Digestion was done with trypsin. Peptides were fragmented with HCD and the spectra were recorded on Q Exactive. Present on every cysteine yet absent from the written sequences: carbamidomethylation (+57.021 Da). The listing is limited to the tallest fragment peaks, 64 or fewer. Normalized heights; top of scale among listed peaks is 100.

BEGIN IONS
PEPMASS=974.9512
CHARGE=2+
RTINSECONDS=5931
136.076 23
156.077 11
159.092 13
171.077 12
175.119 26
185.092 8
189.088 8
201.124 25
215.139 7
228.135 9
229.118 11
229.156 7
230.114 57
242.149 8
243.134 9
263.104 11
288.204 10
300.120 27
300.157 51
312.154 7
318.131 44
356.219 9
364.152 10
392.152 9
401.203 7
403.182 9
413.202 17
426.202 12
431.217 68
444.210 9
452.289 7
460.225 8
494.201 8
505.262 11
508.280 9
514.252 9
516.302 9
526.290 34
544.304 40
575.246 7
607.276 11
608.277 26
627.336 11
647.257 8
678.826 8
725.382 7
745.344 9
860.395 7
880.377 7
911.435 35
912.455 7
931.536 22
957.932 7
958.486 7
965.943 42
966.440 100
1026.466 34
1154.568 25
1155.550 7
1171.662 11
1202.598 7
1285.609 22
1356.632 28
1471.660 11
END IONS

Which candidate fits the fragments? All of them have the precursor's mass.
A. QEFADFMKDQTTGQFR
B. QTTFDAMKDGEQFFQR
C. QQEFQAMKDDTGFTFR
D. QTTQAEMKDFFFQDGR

QTTFDAMKDGEQFFQR (B).

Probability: 0.99
Ions assigned: y1 175.12, b2 230.11, int TFD 364.15, b4-H2O 460.23, b5-H2O 575.25, b6-NH3 647.26, y11++ 678.83, y5 725.38, y14++ 860.40, y7 911.44, precursor-H2O++ 965.94, precursor-NH3++ 966.44, y8 1026.47, y9 1154.57, y10 1285.61, y11 1356.63, y12 1471.66